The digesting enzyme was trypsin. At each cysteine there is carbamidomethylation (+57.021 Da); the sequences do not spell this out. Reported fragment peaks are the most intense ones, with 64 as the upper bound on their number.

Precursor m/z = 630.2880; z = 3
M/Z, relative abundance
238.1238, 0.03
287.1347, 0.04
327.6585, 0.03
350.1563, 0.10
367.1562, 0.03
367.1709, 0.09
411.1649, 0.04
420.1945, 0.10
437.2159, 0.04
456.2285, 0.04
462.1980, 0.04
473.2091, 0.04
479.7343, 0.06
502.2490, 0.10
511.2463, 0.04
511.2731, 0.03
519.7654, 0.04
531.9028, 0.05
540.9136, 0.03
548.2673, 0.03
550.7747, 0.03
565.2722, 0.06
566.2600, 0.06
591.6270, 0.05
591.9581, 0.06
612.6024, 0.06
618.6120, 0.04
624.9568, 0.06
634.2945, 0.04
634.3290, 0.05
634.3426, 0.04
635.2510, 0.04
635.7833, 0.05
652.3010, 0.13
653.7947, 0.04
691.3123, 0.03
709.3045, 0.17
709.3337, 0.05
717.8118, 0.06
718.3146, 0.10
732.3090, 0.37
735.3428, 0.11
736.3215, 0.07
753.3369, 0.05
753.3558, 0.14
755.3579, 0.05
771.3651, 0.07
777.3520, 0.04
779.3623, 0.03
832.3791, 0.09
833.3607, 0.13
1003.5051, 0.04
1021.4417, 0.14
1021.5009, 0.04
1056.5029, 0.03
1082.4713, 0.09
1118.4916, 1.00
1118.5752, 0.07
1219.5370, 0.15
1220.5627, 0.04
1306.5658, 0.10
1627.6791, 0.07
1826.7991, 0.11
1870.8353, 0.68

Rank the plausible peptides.
QPASAQSTPSTTPHSS[Phospho]PK (0.95)

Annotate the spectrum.
y10	1118.4916
y6	732.3090
y13-NH3^2	709.3045
y11	1219.5370
b8-H2O	753.3558
y9	1021.4417
y7	833.3607
b7-H2O	652.3010
y13^2 13C	718.3146
y12	1306.5658
y16^2	832.3791
b16-H2O	1627.6791
b8	771.3651
b6-NH3	566.2600
b6-H2O	565.2722
y13^2	717.8118
y6-H3PO4	634.3290
y14^2	753.3369
y3	411.1649
int SAQ	287.1347
y5	635.2510
y12^2	653.7947
b5-H2O	437.2159
b4-NH3	367.1562
b11	1056.5029

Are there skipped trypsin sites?
Zero.

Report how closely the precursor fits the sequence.
Error in ppm: +3.1 (calculated m/z 630.2861).

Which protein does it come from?
Putative monooxygenase p33MONOX (KIAA1191, Q96A73), residues 168 to 185.

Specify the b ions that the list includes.
b8 and b11.